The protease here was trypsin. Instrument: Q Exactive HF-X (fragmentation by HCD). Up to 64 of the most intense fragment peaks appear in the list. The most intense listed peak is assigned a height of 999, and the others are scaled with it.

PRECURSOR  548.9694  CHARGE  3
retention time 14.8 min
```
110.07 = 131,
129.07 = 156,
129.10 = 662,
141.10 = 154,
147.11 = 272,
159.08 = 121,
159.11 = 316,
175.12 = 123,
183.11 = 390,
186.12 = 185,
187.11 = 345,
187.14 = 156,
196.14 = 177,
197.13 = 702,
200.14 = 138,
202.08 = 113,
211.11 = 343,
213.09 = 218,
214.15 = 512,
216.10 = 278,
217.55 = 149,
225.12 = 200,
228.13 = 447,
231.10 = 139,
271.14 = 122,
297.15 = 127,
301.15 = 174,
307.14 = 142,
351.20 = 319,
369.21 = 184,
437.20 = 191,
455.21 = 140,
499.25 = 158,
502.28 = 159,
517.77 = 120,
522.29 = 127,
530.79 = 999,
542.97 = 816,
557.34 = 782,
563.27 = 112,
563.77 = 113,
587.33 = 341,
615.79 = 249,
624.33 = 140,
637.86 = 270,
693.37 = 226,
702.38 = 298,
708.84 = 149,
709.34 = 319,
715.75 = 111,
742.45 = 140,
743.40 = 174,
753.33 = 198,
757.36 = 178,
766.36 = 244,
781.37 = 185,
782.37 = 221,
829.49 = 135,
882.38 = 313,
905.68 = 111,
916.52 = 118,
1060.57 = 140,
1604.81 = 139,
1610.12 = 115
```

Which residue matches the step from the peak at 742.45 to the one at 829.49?
For a gap of 87.04, the match is serine (S), with residue mass 87.03.

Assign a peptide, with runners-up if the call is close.
1. QIETLGSSSGKPK[GG]AK - firm, 98%

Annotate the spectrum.
m/z 129.10: y1-H2O
m/z 147.11: y1
m/z 200.14: y2-H2O
m/z 214.15: a2
m/z 225.12: b2-NH3
m/z 455.21: b4-NH3
m/z 502.28: y9(2+)
m/z 530.79: y10(2+)
m/z 542.97: parent-H2O(3+)
m/z 557.34: y4
m/z 587.33: y11(2+)
m/z 624.33: b6-H2O
m/z 637.86: y12(2+)
m/z 693.37: y13-H2O(2+)
m/z 702.38: y13(2+)
m/z 742.45: y6
m/z 829.49: y7
m/z 916.52: y8
m/z 1060.57: y10

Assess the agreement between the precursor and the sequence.
A theoretical m/z of 548.9687 puts the error at +1.3 ppm.

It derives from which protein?
Peptidyl-prolyl cis-trans isomerase (A0A0F7SQI1), residues 175 to 189.

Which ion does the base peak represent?
m/z 530.79, ion y10(2+), the last 10 residues (GSSSGKPKAK), charge 2+.